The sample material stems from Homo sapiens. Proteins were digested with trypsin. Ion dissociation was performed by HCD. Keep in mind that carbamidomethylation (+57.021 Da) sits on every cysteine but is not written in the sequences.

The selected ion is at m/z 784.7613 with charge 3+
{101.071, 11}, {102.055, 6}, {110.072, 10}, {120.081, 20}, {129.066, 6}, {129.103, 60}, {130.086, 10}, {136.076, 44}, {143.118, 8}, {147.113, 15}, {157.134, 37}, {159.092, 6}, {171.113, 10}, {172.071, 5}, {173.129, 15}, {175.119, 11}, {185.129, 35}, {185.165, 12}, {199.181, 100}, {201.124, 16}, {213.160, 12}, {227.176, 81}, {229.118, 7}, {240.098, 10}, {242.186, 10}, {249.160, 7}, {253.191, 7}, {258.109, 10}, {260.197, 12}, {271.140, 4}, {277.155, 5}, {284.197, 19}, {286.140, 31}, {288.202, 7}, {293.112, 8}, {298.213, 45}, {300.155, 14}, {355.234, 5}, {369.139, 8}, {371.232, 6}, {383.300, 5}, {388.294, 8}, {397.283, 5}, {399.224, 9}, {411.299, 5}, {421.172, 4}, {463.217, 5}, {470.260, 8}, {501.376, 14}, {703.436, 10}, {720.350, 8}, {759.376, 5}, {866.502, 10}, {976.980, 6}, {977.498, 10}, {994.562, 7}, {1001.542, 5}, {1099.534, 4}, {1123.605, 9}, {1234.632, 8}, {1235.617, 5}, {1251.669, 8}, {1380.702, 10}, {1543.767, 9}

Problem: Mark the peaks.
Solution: 101.071 [Imm-Q], 102.055 [Imm-E], 129.103 [y1-H2O], 130.086 [y1-NH3], 136.076 [Imm-Y], 143.118 [int(VA-CO)], 147.113 [y1], 157.134 [int(LA-CO)], 171.113 [int(VA)], 185.129 [int(LA)], 185.165 [int(IV-CO)], 199.181 [a2], 201.124 [int(DL-CO)], 213.160 [int(IV)], 227.176 [b2], 229.118 [int(DL)], 240.098 [int(EQ-H2O)], 242.186 [y2-H2O], 249.160 [int(LY-CO)], 258.109 [int(EQ)], 260.197 [y2], 277.155 [int(LY)], 284.197 [int(AIV)], 286.140 [int(VAD)], 293.112 [int(YE)], 298.213 [b3], 300.155 [int(ADL)], 355.234 [int(AIVA)], 383.300 [a4], 388.294 [y3], 397.283 [int(LAIV)], 399.224 [int(IVAD)], 411.299 [b4], 421.172 [int(YEQ)], 463.217 [int(ADLY)], 501.376 [y4], 703.436 [y6], 866.502 [y7], 994.562 [y8], 1123.605 [y9], 1234.632 [y10-NH3], 1251.669 [y10], 1380.702 [y11], 1543.767 [y12]

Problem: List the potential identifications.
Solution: LLAIVADLYEQEQYSDLKIK - 0.99